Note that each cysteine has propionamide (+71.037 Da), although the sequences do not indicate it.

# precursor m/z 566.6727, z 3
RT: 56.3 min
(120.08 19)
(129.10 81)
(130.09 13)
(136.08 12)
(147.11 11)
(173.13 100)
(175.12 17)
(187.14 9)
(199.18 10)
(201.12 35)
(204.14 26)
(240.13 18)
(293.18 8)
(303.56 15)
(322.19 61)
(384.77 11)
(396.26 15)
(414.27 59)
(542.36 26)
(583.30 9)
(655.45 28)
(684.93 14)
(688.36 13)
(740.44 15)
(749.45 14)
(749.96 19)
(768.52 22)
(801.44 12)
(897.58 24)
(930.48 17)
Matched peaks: y1-H2O 129.10 | y1-NH3 130.09 | y1 147.11 | a2 173.13 | b2 201.12 | y2 204.14 | y7++ 384.77 | y4-H2O 396.26 | y4 414.27 | y5 542.36 | y6 655.45 | y12++ 684.93 | b6 688.36 | y13-H2O++ 740.44 | y13++ 749.45 | y13++ M+1 749.96 | y7 768.52 | b7 801.44 | y8 897.58 | b8 930.48
Candidates:
  SLEKETLELLKPIGK	0.99
Formula: C77H136N18O24
Monoisotopic mass: 1696.9975 Da
Cleavages seen: 10 of 14
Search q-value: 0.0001
Taxon: Bos taurus
Residues the ladder does not order: S1-L2, K4-T6, P12-I13

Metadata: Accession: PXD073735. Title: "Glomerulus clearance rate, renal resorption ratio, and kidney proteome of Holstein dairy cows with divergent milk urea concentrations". The specimen is from Bos taurus. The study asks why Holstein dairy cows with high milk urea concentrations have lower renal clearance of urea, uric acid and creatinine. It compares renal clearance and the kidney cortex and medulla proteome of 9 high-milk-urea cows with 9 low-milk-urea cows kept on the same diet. The sample was digested using trypsin. The measurements were made on Q Exactive HF.